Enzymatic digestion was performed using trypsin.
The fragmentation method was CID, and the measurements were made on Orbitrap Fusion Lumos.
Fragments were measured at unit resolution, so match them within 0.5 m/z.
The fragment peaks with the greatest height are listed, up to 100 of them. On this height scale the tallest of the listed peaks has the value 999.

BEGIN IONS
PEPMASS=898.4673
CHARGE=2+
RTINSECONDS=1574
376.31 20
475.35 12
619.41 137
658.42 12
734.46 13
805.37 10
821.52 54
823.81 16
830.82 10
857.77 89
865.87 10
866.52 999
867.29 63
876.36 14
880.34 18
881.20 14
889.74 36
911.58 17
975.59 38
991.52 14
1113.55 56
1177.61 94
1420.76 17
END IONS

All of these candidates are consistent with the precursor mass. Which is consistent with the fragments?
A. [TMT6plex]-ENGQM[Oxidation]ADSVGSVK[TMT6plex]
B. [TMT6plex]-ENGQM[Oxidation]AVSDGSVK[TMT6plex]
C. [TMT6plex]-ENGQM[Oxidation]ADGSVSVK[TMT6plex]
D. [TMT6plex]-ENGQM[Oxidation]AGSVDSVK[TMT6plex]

Option B: [TMT6plex]-ENGQM[Oxidation]AVSDGSVK[TMT6plex]. Number of matched b and y ions: 9 for A, 12 for B, 7 for C and 7 for D.

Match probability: 0.99
Annotation: 376.31: y1, 475.35: y2, 619.41: y4, 734.46: y5, 821.52: y6, 805.37: b5, 876.36: b6, 975.59: b7, 1177.61: b9, 889.74: parent-H2O 2+